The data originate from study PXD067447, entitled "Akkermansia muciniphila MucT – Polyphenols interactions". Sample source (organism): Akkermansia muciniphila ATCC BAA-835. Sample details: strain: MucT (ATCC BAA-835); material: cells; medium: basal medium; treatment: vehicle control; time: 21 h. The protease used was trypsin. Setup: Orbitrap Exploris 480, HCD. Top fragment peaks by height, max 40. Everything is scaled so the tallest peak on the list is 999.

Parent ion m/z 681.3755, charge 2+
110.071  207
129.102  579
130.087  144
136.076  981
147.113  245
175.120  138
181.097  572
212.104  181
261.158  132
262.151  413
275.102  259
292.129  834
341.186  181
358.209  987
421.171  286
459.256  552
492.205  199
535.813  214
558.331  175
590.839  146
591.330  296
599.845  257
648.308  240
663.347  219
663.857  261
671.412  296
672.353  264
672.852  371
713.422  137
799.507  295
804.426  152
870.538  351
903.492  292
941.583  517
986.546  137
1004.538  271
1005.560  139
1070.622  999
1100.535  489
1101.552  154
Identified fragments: {"1070.622": "y10", "358.209": "y3", "136.076": "imm(Y)", "292.129": "b2", "129.102": "y1-H2O", "459.256": "y4", "941.583": "y9", "672.852": "parent-NH3^2", "870.538": "y8", "591.330": "y11-NH3^2", "671.412": "y6", "799.507": "y7", "903.492": "b8", "421.171": "b3", "1004.538": "b9", "275.102": "b2-NH3", "599.845": "y11^2", "147.113": "y1", "535.813": "y10^2", "492.205": "b4", "341.186": "y3-NH3", "212.104": "int. PN", "558.331": "y5", "804.426": "b7", "590.839": "y11-H2O^2", "130.087": "y1-NH3", "986.546": "b9-H2O", "261.158": "y2"}
Candidate: YQEAAKLVTPNK
ID confidence: 0.99
Formula: C61H100N16O19
Calculated mass: 1360.7351 Da
Backbone bonds with an ion: 11 of 11
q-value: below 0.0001
Source protein: Large ribosomal subunit protein uL1 (rplA, B2UQY5)
Organism: Akkermansia muciniphila
Precursor neutral mass: 1360.736 Da
Order not shown by the fragments: none